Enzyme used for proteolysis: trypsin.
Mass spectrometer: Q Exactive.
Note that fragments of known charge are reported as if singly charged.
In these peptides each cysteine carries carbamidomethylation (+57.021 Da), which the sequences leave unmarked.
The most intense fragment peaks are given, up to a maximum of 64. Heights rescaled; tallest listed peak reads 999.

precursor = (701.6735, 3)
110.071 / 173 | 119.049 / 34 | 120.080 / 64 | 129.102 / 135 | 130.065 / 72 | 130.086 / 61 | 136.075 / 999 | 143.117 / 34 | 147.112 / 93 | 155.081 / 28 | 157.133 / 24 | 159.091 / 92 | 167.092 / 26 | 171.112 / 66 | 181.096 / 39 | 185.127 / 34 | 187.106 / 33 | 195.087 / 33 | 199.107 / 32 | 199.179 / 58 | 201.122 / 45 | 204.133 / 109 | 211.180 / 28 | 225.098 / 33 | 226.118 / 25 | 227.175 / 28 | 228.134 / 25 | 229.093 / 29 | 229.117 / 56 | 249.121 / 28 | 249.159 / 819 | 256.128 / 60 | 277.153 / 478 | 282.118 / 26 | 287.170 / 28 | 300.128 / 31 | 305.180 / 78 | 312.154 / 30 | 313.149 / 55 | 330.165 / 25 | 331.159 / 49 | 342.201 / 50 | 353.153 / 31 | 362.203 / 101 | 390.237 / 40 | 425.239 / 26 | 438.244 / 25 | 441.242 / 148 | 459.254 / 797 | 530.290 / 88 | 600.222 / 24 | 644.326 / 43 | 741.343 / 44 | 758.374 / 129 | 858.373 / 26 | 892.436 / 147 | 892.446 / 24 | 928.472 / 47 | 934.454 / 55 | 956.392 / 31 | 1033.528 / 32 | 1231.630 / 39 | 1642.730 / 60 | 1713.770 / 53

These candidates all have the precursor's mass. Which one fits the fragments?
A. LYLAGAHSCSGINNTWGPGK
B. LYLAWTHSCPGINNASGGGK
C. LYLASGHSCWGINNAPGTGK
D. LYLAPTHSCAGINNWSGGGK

Candidate C. Match counts for b and y ions: 6 for A, 6 for B, 12 for C and 6 for D.

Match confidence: 99%
Annotation: 147.112 y(1), 204.133 y(2), 305.180 y(3), 362.203 y(4), 459.254 y(5), 530.290 y(6), 758.374 y(8), 928.472 y(10), 1642.730 y(16), 1713.770 y(17), 277.153 b(2), 390.237 b(3), 129.102 y(1)-H2O, 130.086 y(1)-NH3, 187.106 y(2)-NH3, 287.170 y(3)-H2O, 441.242 y(5)-H2O, 741.343 y(8)-NH3, 249.159 a(2), 143.117 internal-GI-CO, 155.081 internal-PG, 157.133 internal-LA-CO, 167.092 internal-GH-CO, 171.112 internal-GI, 185.127 internal-LA, 195.087 internal-GH, 225.098 internal-HS, 226.118 internal-APG, 228.134 internal-IN, 229.093 internal-NN, 256.128 internal-PGT, 282.118 internal-SGH, 300.128 internal-NNA, 313.149 internal-PGTG, 353.153 internal-ASGH, 110.071 Imm-H, 136.075 Imm-Y, 159.091 Imm-W